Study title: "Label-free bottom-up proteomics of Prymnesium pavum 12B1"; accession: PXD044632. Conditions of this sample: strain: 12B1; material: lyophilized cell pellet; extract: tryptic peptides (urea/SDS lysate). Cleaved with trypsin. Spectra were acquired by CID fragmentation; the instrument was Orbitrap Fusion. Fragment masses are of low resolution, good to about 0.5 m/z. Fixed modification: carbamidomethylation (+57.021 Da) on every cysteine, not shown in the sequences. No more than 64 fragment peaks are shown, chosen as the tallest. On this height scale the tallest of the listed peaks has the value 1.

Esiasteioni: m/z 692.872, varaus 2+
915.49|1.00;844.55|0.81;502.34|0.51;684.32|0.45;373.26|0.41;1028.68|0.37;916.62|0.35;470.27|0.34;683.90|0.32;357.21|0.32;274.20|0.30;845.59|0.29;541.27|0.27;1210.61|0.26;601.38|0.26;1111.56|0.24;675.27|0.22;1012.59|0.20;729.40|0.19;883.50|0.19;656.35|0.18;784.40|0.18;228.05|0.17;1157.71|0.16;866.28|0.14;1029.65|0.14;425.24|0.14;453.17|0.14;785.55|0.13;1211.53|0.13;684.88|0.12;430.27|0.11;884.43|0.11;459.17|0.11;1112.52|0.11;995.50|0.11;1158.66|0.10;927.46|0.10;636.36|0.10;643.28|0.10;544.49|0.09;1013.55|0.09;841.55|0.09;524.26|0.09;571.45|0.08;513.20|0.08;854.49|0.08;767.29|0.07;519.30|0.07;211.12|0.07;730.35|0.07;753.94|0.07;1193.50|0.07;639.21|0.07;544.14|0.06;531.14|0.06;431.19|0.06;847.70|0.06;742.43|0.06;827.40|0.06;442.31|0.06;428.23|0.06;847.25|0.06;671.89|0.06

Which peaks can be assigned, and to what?
y2 +VR at 274.20, y3 +V at 373.26, y4 +E at 502.34, y5 +V at 601.38, y6 +Q at 729.40, y7 +D at 844.55, y8 +A at 915.49, y9 +L at 1028.68, y10 +E at 1157.71, y11++ +N at 636.36, b2 +LN at 228.05, b3 +E at 357.21, b4 +L at 470.27, b5 +A at 541.27, b6 +D at 656.35, b7 +Q at 784.40, b8 +V at 883.50, b9 +E at 1012.59, b10 +V at 1111.56, b11 +V at 1210.61, y7-NH3 at 827.40, b2-NH3 at 211.12, b4-NH3 at 453.17, b5-NH3 at 524.26, b6-NH3 at 639.21, b7-NH3 at 767.29, b9-NH3 at 995.50, b11-NH3 at 1193.50, a4 at 442.31, a5 at 513.20, precursor-H2O++ at 684.32, y6 isotope at 730.35, y7 isotope at 845.59, b8 isotope at 884.43, y8 isotope at 916.62, b9 isotope at 1013.55, y9 isotope at 1029.65, b10 isotope at 1112.52, y10 isotope at 1158.66, b11 isotope at 1211.53

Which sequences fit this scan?
LNELADQVEVVR
Confidence in the match: very high

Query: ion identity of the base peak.
m/z 915.49 is assigned as y8, that is, the last 8 residues (ADQVEVVR), charge 1+.

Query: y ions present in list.
y2, y3, y4, y5, y6, y7, y8, y9, y10 and y11.